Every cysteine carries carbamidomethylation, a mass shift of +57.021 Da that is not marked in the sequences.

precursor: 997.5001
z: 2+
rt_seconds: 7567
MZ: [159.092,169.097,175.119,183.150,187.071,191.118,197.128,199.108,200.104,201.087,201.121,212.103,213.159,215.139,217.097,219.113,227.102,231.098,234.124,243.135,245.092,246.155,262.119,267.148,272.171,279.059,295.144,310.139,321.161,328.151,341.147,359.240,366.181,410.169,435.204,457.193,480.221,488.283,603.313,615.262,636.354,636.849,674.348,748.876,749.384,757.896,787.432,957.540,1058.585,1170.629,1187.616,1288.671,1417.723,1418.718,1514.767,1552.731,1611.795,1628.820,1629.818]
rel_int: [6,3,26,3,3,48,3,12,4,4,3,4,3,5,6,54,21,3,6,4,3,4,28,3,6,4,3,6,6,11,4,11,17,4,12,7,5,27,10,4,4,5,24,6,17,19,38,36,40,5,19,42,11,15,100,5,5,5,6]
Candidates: {"AFFNPETETGILADELAR": 0.99}
Modified residues: none
Calculated mass: 1992.9793 Da
Share of listed intensity explained: 89%
Protein match: ABC-three component systems C-terminal domain-containing protein (SPO1234, Q5LU24)
Taxon: Ruegeria pomeroyi
Matched peaks:
175.12,y1
187.07,internal-AD
191.12,a2
199.11,internal-PE-CO
212.10,internal-NP
215.14,internal-EL-CO
219.11,b2
227.10,internal-PE
231.10,internal-ET
234.12,internal-FN-CO
243.14,internal-EL
246.16,y2
262.12,internal-FN
267.15,internal-FF-CO
295.14,internal-FF
310.14,internal-PET-H2O
328.15,internal-PET
341.15,internal-NPE
359.24,y3
366.18,b3
457.19,internal-PETE
480.22,b4
488.28,y4
603.31,y5
615.26,internal-PETETG
674.35,y6
748.88,y14-H2O^2+
749.38,y14-NH3^2+
757.90,y14^2+
787.43,y7
957.54,y9
1058.59,y10
1187.62,y11
1288.67,y12
1417.72,y13
1418.72,y13 13C
1514.77,y14
1611.80,y15-NH3
1628.82,y15
1629.82,y15 13C

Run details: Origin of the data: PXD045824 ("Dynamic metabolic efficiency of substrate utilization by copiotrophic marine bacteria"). Organisms in this study: Alteromonas macleodii and Ruegeria pomeroyi DSS-3. Sample conditions: strain: DSS-3; material: cells; medium: acetate. Proteolysis was carried out with trypsin. Which instrument? Orbitrap Fusion.